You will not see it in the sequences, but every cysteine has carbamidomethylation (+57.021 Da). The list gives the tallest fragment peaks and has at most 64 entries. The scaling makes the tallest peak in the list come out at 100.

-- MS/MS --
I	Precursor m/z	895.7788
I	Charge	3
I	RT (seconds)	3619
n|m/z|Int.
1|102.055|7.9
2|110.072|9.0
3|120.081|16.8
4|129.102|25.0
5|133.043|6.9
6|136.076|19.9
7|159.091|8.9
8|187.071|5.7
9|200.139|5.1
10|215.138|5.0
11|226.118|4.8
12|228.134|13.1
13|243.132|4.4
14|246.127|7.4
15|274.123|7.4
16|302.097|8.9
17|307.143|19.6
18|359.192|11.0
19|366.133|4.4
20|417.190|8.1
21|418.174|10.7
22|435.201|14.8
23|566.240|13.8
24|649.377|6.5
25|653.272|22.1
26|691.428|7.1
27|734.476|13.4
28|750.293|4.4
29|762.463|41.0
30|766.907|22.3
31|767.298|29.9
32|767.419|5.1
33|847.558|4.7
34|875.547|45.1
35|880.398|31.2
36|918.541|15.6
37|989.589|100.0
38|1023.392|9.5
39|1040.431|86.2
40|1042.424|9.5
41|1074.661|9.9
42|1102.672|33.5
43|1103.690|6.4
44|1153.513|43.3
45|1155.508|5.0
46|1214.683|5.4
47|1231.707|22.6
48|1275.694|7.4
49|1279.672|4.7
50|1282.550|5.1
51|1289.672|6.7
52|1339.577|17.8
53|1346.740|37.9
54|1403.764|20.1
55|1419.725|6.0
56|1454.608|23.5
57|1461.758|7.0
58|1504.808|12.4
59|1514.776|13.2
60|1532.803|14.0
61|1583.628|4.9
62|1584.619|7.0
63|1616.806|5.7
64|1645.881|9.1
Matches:
1) APGPRGLIINLEDGEICLNSMQCK (confident)
Calculated mass: 2684.3084 Da; Matched intensity: 79%; Backbone bonds with an ion: 16 of 23; Protein match: Colipase (Clps, Q9CQC2); Organism: Mus musculus; Measured neutral mass: 2684.315 Da; Residues the ladder does not order: A1-G3, P4-L7, L18-N19, C23-K24
Peak annotations:
102.055 → imm(E)
129.102 → y1-H2O+
133.043 → imm(C(cam))
187.071 → int GE
200.139 → int IN-CO
215.138 → int LE-CO
226.118 → b3+
228.134 → int IN
243.132 → int LE
246.127 → int IC-CO
274.123 → int IC
302.097 → int EDG
307.143 → y2+
417.190 → y3-H2O+
418.174 → y3-NH3+
435.201 → y3+
566.240 → y4+
649.377 → b7+
653.272 → y5+
750.293 → y6-NH3+
762.463 → b8+
766.907 → b15++
875.547 → b9+
880.398 → y7+
989.589 → b10+
1023.392 → y8-NH3+
1040.431 → y8+
1102.672 → b11+
1153.513 → y9+
1214.683 → b12-NH3+
1231.707 → b12+
1282.550 → y10+
1339.577 → y11+
1346.740 → b13+
1403.764 → b14+
1454.608 → y12+
1504.808 → a15+
1514.776 → b15-H2O+
1532.803 → b15+
1583.628 → y13+
1584.619 → y13+ isotope
1645.881 → b16+

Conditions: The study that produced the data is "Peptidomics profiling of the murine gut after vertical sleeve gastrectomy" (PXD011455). In terms of species, the sample is from Mus musculus. The sample: extract: 80% acetonitrile supernatant, HLB solid phase extraction, reduced and alkylated peptides. The analysis was done without digesting the sample with a protease. Instrument = Q Exactive.